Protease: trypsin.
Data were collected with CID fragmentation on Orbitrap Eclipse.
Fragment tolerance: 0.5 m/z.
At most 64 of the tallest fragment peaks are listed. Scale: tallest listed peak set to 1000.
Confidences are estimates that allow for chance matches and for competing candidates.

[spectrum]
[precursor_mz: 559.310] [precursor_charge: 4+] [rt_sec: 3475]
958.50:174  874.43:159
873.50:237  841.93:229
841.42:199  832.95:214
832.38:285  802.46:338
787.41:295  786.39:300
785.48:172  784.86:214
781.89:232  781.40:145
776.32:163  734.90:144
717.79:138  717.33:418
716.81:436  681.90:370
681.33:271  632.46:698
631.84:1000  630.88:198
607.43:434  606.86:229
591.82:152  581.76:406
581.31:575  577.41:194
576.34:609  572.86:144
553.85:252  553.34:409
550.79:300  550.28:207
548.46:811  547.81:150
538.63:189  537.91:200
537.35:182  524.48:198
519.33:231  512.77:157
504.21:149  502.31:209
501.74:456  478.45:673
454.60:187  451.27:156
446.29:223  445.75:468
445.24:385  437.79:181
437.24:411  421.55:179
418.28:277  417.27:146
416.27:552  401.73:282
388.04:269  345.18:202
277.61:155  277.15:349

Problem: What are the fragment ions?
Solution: 345.18 -> y3, 416.27 -> y4, 553.34 -> y5, 277.15 -> y5^2, 512.77 -> y9^2, 581.31 -> y10^2, 631.84 -> y11^2, 681.33 -> y12^2, 716.81 -> y13^2, 478.45 -> y13^3, 781.89 -> y14^2, 418.28 -> b1, 519.33 -> b2, 576.34 -> b3, 802.46 -> b5, 873.50 -> b6, 784.86 -> b12^2, 841.93 -> b13^2, 548.46 -> a3, 417.27 -> y4 iso1, 577.41 -> b3 iso1, 874.43 -> b6 iso1

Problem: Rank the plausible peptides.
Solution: (+304.21)-LTGPEAVTHQETIHAIGR
How sure: confident